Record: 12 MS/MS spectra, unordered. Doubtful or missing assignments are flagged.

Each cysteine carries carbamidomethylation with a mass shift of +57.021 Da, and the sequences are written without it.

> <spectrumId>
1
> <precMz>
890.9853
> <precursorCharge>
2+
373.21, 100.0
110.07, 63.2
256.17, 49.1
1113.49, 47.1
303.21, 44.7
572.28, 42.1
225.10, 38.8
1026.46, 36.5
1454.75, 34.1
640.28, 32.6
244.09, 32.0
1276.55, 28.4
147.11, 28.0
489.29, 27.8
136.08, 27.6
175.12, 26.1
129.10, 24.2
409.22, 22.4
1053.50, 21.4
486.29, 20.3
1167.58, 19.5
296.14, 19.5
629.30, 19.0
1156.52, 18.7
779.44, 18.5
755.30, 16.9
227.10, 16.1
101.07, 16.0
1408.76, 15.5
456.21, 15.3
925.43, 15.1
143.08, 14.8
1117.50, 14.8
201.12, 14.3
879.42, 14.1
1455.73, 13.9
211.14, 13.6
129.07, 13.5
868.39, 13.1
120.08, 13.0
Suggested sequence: AALAGGTTM[Oxidation]VIGHVLPEK
P(correct): 90%
Ion assignments: 110.07 is H immonium; 129.10 is y1-H2O; 143.08 is b2; 147.11 is y1; 256.17 is b3; 373.21 is y3; 486.29 is y4; 779.44 is y7; 1408.76 is b15

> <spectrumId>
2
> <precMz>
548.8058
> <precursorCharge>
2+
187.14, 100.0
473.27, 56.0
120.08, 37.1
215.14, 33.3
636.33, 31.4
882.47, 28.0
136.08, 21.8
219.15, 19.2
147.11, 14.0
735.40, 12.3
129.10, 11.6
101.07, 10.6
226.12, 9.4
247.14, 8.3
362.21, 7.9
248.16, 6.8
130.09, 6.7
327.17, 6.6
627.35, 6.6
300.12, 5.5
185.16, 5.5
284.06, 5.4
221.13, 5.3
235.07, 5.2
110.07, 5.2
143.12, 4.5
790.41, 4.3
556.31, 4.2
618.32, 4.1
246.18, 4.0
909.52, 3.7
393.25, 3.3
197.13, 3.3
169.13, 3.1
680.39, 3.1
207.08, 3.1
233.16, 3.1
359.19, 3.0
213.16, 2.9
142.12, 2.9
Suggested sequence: TLFVYPQTK
P(correct): 99%
Ion assignments: 101.07 is Q immonium; 120.08 is F immonium; 129.10 is y1-H2O; 130.09 is y1-NH3; 136.08 is Y immonium; 147.11 is y1; 187.14 is a2; 197.13 is b2-H2O; 215.14 is b2; 219.15 is int(FV-CO); 226.12 is int(PQ); 247.14 is int(FV); 248.16 is y2; 327.17 is int(PQT); 359.19 is y3-NH3; 362.21 is b3; 473.27 is y4; 618.32 is y5-H2O; 636.33 is y5; 735.40 is y6; 882.47 is y7

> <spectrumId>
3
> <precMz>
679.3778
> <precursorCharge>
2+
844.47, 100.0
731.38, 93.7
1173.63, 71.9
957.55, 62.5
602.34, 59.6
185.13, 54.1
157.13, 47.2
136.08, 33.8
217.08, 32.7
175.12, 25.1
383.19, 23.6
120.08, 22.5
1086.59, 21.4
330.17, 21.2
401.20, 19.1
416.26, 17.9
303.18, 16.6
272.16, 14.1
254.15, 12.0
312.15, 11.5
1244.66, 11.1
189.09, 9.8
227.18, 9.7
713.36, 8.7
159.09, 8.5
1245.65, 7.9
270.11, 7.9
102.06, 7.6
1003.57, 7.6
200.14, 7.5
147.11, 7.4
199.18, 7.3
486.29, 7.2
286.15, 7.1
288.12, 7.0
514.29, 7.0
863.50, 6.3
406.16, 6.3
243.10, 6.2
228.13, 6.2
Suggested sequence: LASELLEWIQR
P(correct): 99%
Ion assignments: 102.06 is E immonium; 157.13 is a2; 159.09 is W immonium; 175.12 is y1; 185.13 is b2; 189.09 is int(SE-CO); 199.18 is int(LL-CO); 217.08 is int(SE); 227.18 is int(LL); 254.15 is b3-H2O; 270.11 is int(ASE-H2O); 272.16 is b3; 286.15 is y2-NH3; 288.12 is int(ASE); 303.18 is y2; 312.15 is int(SEL-H2O); 330.17 is int(SEL); 383.19 is b4-H2O; 401.20 is b4; 416.26 is y3; 486.29 is a5; 514.29 is b5; 602.34 is y4; 731.38 is y5; 844.47 is y6; 957.55 is y7; 1086.59 is y8; 1173.63 is y9; 1244.66 is y10

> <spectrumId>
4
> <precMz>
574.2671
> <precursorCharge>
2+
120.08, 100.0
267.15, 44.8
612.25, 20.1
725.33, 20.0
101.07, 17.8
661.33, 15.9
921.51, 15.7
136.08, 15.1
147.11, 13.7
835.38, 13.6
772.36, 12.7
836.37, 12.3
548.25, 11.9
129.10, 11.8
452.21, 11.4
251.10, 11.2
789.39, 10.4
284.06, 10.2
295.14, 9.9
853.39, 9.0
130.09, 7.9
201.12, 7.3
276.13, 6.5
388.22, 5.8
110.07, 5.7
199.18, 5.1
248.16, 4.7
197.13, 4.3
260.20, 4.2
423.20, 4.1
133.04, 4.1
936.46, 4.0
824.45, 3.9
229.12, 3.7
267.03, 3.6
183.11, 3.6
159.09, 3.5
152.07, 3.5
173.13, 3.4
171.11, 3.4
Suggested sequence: FFQLCGM[Oxidation]TK
P(correct): 99%
Ion assignments: 101.07 is Q immonium; 120.08 is F immonium; 129.10 is y1-H2O; 130.09 is y1-NH3; 133.04 is C(cam) immonium; 147.11 is y1; 248.16 is y2; 267.15 is a2; 276.13 is int(FQ); 295.14 is b2; 388.22 is y4-CH4SO; 423.20 is b3; 452.21 is y4; 548.25 is y5-CH4SO; 612.25 is y5; 661.33 is y6-CH4SO; 725.33 is y6; 789.39 is y7-CH4SO; 835.38 is y7-H2O; 836.37 is y7-NH3; 853.39 is y7; 936.46 is y8-CH4SO

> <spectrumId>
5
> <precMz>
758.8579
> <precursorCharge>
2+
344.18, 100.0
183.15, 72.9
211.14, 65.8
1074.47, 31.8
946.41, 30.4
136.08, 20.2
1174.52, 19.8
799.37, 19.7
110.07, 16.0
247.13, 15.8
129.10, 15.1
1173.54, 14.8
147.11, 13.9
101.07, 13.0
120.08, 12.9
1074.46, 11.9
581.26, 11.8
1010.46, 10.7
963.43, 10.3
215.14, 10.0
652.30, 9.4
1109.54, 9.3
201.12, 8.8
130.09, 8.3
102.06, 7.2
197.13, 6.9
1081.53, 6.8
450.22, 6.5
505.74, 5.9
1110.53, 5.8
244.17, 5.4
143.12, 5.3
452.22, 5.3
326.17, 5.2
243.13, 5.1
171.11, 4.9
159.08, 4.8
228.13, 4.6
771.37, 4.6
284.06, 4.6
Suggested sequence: SAGVHEAFM[Oxidation]QVPLD
P(correct): 99%
Ion assignments: 101.07 is Q immonium; 102.06 is E immonium; 110.07 is H immonium; 120.08 is F immonium; 159.08 is b2; 183.15 is int(PL-CO); 197.13 is int(VP); 211.14 is int(PL); 228.13 is int(QV); 247.13 is y2; 326.17 is y3-H2O; 344.18 is y3; 452.22 is b5; 581.26 is b6; 652.30 is b7; 799.37 is b8; 946.41 is b9; 1010.46 is b10-CH4SO; 1074.47 is b10; 1109.54 is b11-CH4SO; 1173.54 is b11

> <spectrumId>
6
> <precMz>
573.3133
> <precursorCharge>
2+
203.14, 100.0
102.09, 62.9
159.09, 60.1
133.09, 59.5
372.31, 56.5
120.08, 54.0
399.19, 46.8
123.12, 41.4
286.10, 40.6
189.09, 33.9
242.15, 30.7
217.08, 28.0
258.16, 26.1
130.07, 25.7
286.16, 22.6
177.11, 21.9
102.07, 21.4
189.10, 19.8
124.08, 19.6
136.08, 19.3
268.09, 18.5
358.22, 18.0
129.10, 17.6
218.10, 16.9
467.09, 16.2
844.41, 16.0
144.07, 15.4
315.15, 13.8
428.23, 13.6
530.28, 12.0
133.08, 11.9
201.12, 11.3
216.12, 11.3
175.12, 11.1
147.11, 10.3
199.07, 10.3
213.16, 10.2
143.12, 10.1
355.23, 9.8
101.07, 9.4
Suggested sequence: DTSILQWVLA
P(correct): 90%
Ion assignments: 101.07 is Q immonium; 159.09 is W immonium; 189.09 is a2; 199.07 is b2-H2O; 203.14 is y2; 217.08 is b2; 286.10 is b3-H2O; 355.23 is int(ILQ); 399.19 is b4-H2O; 428.23 is int(LQW); 530.28 is b5; 844.41 is b7

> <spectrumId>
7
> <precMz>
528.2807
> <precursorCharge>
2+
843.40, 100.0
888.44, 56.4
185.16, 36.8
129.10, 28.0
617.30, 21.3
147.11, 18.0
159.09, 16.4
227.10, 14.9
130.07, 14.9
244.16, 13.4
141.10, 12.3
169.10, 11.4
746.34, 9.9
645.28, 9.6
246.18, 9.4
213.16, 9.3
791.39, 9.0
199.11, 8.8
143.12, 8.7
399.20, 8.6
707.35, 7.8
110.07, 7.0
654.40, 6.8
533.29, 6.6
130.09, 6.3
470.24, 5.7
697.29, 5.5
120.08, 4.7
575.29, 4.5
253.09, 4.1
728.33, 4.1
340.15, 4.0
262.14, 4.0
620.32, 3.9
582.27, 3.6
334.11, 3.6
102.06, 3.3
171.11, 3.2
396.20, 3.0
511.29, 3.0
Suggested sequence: LVPEFAHDK
P(correct): 99%
Ion assignments: 102.06 is E immonium; 110.07 is H immonium; 120.08 is F immonium; 129.10 is y1-H2O; 130.09 is y1-NH3; 147.11 is y1; 185.16 is a2; 199.11 is int(PE-CO); 213.16 is b2; 227.10 is int(PE); 253.09 is int(HD); 262.14 is y2; 399.20 is y3; 582.27 is int(PEFAH); 617.30 is y5; 697.29 is int(PEFAHD); 728.33 is y6-H2O; 746.34 is y6; 843.40 is y7

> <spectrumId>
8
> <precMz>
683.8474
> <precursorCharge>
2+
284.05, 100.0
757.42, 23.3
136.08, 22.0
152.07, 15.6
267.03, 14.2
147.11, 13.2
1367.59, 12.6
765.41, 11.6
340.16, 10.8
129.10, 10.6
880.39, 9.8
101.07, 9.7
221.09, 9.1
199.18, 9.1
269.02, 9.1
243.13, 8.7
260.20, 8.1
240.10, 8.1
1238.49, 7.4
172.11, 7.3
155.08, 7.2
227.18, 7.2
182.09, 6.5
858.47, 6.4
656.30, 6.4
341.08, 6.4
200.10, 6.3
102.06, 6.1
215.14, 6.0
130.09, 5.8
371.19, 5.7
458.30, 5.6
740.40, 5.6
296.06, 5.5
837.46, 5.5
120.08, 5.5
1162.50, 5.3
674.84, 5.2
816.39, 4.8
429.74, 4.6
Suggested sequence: LEQLNISASAPHS
P(correct): 75%
Lower-ranked matches: QAVQNCSRYIK [10%]
Ion assignments, assuming the first: 101.07 is Q immonium; 102.06 is E immonium; 215.14 is a2; 243.13 is b2; 340.16 is y3; 371.19 is b3; 656.30 is y7; 674.84 is parent-H2O^2+

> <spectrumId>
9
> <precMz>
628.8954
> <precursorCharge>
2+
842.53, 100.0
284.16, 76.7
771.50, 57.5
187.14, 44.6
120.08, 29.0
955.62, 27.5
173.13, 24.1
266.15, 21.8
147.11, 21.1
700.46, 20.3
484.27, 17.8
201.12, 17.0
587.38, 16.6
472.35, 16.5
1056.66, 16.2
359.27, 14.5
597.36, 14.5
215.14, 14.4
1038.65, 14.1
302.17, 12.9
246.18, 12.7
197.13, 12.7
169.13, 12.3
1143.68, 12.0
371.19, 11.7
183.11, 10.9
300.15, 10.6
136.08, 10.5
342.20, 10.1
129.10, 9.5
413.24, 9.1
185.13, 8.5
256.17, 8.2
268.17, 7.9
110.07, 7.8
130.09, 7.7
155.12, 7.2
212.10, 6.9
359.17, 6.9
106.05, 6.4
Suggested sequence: LSTLAALDILVK
P(correct): 99%
Ion assignments: 129.10 is y1-H2O; 130.09 is y1-NH3; 147.11 is y1; 173.13 is a2; 183.11 is b2-H2O; 185.13 is int(LA); 187.14 is int(TL-CO); 197.13 is int(TL-H2O); 201.12 is b2; 215.14 is int(TL); 246.18 is y2; 256.17 is int(LAA); 284.16 is b3-H2O; 300.15 is int(ALD); 302.17 is b3; 342.20 is int(LDI); 359.27 is y3; 371.19 is int(AALD); 413.24 is int(ALDI); 472.35 is y4; 587.38 is y5; 700.46 is y6; 771.50 is y7; 842.53 is y8; 955.62 is y9; 1038.65 is y10-H2O; 1056.66 is y10

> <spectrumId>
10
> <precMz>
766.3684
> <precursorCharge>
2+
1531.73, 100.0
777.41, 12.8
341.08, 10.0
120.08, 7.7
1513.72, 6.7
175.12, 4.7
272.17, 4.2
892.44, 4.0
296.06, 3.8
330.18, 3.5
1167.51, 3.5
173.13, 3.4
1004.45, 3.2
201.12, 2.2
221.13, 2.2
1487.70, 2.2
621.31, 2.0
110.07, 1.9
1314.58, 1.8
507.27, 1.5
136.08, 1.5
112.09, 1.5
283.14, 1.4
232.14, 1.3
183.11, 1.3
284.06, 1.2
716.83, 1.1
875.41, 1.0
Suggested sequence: VTFYEDRNFQGR
P(correct): 99%
Ion assignments: 112.09 is R-NH3 immonium; 120.08 is F immonium; 136.08 is Y immonium; 173.13 is a2; 175.12 is y1; 183.11 is b2-H2O; 201.12 is b2; 232.14 is y2; 330.18 is b3-H2O; 507.27 is y4; 621.31 is y5; 716.83 is y11^2+; 777.41 is y6; 875.41 is y7-NH3; 892.44 is y7; 1004.45 is y8-NH3; 1167.51 is y9-NH3; 1314.58 is y10-NH3; 1531.73 is parent

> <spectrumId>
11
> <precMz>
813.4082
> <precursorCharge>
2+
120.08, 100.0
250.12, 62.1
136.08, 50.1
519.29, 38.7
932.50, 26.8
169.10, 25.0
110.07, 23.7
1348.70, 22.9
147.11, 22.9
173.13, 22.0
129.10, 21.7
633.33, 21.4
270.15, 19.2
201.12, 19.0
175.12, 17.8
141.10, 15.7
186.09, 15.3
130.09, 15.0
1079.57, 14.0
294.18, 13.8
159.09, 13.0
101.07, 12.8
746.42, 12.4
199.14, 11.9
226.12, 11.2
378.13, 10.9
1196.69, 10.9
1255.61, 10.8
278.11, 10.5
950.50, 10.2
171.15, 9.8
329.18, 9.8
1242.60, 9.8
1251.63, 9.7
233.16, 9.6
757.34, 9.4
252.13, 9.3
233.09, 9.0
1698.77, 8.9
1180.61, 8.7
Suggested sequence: NYPATFWINPQFK
P(correct): 99%
Ion assignments: 101.07 is Q immonium; 120.08 is F immonium; 129.10 is y1-H2O; 130.09 is y1-NH3; 136.08 is Y immonium; 141.10 is int(PA-CO); 147.11 is y1; 159.09 is W immonium; 169.10 is int(PA); 226.12 is int(PQ); 250.12 is a2; 252.13 is int(PAT-H2O); 270.15 is int(PAT); 278.11 is b2; 294.18 is y2; 519.29 is y4; 633.33 is y5; 746.42 is y6; 932.50 is y7; 1079.57 is y8; 1180.61 is y9; 1348.70 is y11

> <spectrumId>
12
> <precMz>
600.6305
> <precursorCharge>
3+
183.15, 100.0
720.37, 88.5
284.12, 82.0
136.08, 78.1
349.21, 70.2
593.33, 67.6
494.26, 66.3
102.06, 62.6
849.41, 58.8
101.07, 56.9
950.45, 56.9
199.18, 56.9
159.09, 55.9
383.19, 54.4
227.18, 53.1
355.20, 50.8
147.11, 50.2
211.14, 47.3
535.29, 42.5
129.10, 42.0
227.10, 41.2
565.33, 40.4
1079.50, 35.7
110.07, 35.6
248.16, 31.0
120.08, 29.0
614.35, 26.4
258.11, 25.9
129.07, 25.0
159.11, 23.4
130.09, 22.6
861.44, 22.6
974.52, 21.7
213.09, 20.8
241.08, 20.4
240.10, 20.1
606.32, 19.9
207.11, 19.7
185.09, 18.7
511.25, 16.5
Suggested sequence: PLPEGVQETENAWTTK
P(correct): 90%
Ion assignments: 101.07 is Q immonium; 102.06 is E immonium; 129.10 is y1-H2O; 130.09 is y1-NH3; 147.11 is y1; 159.09 is W immonium; 183.15 is a2; 211.14 is b2; 227.10 is int(PE); 240.10 is int(QE-H2O); 248.16 is y2; 258.11 is int(QE); 284.12 is int(PEG); 349.21 is y3; 383.19 is int(PEGV); 494.26 is b5; 511.25 is int(PEGVQ); 535.29 is y4; 565.33 is a6; 593.33 is b6; 606.32 is y5; 720.37 is y6; 849.41 is y7; 950.45 is y8; 1079.50 is y9

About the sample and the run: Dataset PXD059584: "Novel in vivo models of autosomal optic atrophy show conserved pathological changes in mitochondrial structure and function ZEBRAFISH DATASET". The sample is from Danio rerio. 25 larval heads lysed in LYSE buffer with beads and sonication; iST kit (PreOmics) digestion; C18 nano-LC (Ultimate 3000 RSLCnano) on Q Exactive, HCD; MaxQuant label-free quantification. Proteins were subjected to digestion with trypsin. Which instrument? Q Exactive. Fragment peaks have been charge-reduced to 1+ wherever their charge could be determined.